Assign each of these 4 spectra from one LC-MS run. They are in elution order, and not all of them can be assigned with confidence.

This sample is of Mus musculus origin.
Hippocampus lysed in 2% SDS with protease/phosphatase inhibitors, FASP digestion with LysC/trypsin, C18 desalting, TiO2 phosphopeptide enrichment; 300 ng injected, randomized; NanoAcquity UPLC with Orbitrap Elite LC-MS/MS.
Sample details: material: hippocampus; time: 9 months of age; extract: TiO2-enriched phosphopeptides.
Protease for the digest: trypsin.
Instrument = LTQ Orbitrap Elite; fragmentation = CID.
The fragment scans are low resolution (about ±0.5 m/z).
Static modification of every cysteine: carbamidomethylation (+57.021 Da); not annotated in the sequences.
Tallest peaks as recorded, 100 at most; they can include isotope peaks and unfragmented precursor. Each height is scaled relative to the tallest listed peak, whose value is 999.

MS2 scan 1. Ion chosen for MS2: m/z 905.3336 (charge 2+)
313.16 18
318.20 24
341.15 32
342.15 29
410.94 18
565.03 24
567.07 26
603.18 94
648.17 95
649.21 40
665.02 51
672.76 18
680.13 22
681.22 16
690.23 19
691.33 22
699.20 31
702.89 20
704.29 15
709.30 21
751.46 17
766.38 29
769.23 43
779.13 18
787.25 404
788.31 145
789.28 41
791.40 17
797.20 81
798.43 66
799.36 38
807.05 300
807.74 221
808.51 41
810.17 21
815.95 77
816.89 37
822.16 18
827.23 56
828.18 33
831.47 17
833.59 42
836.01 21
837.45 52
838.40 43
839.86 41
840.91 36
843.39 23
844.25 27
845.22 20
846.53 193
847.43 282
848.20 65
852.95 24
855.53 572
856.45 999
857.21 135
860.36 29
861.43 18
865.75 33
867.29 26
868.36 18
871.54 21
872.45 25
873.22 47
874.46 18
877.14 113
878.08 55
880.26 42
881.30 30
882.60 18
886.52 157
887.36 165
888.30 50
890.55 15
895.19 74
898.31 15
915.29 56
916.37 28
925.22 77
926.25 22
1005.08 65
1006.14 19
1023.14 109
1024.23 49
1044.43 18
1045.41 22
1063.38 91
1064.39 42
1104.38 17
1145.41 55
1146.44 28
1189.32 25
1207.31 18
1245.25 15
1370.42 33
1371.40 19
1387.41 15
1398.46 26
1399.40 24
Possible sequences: {"S(ph)QS(ph)SDTEQPSPTSGGGK": "40%", "S(ph)QSS(ph)DTEQPSPTSGGGK": "35%", "SQS(ph)S(ph)DTEQPSPTSGGGK": "20%"}
The peaks do not settle the modification site.
Peak identities (best match): 856.45 -> p-H3PO4²⁺, 787.25 -> y9, 788.31 -> y9 iso1, 877.14 -> b7-H2O, 1023.14 -> b8, 603.18 -> y7, 797.20 -> b7-H3PO4, 925.22 -> b8-H3PO4, 895.19 -> b7, 1005.08 -> b8-H2O, 915.29 -> y10, 1145.41 -> y12, 665.02 -> b5, 1024.23 -> b8 iso1, 769.23 -> y9-H2O, 1146.44 -> y12 iso1, 916.37 -> y10 iso1, 567.07 -> b5-H3PO4, 1189.32 -> b10-H2O, 318.20 -> y4, 926.25 -> b8-H3PO4 iso1

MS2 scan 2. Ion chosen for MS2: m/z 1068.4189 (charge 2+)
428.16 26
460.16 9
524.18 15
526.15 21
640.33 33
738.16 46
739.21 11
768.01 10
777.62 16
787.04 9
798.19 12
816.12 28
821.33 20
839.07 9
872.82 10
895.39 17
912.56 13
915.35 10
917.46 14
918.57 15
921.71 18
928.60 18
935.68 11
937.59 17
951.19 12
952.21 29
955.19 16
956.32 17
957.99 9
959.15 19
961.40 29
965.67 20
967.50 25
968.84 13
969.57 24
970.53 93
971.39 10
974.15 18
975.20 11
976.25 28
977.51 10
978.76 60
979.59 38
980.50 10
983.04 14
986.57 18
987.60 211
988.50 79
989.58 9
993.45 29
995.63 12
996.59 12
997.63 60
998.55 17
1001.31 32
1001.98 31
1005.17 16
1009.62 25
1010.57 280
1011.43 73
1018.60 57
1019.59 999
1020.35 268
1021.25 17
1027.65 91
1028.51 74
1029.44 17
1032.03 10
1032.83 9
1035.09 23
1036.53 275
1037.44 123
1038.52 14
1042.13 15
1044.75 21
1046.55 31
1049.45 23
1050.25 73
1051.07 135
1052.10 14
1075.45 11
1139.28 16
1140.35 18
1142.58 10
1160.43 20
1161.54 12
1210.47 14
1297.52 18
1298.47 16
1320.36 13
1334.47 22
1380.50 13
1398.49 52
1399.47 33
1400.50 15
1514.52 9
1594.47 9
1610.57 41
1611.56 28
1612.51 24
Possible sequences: {"TTRS(ph)PDTSAYCYETM(ox)EK": "95%"}
Monoisotopic mass: 2134.8225 Da
Peak identities: 1019.59 -> p-H3PO4²⁺, 1398.49 -> y11, 738.16 -> b6, 1610.57 -> y13, 1399.47 -> y11 iso1, 640.33 -> b6-H3PO4, 1611.56 -> y13 iso1, 816.12 -> y6, 976.25 -> y7, 428.16 -> b4-H3PO4, 967.50 -> y15²⁺, 526.15 -> b4, 821.33 -> b7-H2O, 739.21 -> b6 iso1, 1514.52 -> b13-H3PO4

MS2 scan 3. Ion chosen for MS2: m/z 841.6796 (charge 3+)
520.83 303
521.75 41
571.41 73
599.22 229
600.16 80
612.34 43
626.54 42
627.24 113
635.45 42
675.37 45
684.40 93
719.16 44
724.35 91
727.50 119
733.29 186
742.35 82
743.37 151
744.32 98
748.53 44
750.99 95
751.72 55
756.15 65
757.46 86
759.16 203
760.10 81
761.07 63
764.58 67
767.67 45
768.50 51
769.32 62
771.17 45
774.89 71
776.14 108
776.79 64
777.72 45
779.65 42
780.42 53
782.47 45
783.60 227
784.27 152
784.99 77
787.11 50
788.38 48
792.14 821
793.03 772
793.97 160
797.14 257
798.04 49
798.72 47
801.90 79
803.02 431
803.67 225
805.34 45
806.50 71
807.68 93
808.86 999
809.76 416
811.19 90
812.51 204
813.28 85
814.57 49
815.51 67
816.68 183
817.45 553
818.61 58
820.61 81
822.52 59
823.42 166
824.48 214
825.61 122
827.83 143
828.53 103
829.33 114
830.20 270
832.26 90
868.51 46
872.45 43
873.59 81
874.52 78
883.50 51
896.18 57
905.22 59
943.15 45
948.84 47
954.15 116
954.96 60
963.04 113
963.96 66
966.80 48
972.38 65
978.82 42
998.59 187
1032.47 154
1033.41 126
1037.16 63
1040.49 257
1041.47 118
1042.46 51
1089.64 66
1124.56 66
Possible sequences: {"SS(ph)PVNNHSS(ph)PSQTPALCPPETR": "30%", "S(ph)SPVNNHSS(ph)PSQTPALCPPETR": "10%", "SSPVNNHSS(ph)PSQT(ph)PALCPPETR": "10%", "SS(ph)PVNNHS(ph)SPSQTPALCPPETR": "5%"}
The peaks do not settle the modification site.
Peak identities (best match): 808.86 -> p-H3PO4³⁺, 817.45 -> b15-H2O²⁺, 520.83 -> y9²⁺, 1040.49 -> y9, 599.22 -> y5, 759.16 -> y6, 727.50 -> y13²⁺, 1041.47 -> y9 iso1, 963.04 -> b17²⁺, 811.19 -> y14²⁺, 760.10 -> y6 iso1, 600.16 -> y5 iso1, 972.38 -> b9-H3PO4, 872.45 -> y7

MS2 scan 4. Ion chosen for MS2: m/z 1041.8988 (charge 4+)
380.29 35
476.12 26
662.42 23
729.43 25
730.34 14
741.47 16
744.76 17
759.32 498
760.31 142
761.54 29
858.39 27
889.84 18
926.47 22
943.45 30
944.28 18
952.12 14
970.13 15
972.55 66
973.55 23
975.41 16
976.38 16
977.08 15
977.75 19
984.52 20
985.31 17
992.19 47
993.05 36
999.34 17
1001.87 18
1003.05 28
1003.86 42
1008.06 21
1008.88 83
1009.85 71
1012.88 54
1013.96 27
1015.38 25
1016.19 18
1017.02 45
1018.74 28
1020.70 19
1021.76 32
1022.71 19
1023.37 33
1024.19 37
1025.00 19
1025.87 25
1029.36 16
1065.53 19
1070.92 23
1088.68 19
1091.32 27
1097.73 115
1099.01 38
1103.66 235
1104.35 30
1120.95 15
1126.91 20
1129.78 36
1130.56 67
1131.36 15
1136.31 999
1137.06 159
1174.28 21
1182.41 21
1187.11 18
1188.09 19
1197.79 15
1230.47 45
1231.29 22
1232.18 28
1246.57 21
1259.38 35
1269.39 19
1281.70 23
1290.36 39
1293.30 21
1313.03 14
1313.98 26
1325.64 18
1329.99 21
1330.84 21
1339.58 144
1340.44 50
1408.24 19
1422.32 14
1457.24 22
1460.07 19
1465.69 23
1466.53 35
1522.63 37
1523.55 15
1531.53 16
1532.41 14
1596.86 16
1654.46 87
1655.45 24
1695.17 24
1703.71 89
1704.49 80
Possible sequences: {"EETEYEYS(ph)GS(ph)EEEDDSHGEEGEPSSIMNVPGESTLR": "15%", "EETEYEYS(ph)GSEEEDDS(ph)HGEEGEPSSIMNVPGESTLR": "15%", "EETEYEYSGS(ph)EEEDDS(ph)HGEEGEPSSIMNVPGESTLR": "10%", "EET(ph)EYEYS(ph)GSEEEDDSHGEEGEPSSIMNVPGESTLR": "10%"}
The peaks do not settle the modification site.
Peak identities (best match): 759.32 -> y7, 1103.66 -> y10, 1339.58 -> b22²⁺, 760.31 -> y7 iso1, 1703.71 -> b29²⁺, 1654.46 -> b28²⁺ or b29-H3PO4²⁺, 972.55 -> y9, 1290.36 -> b22-H3PO4²⁺, 380.29 -> y7²⁺, 662.42 -> y6, 973.55 -> y9 iso1, 1246.57 -> b20²⁺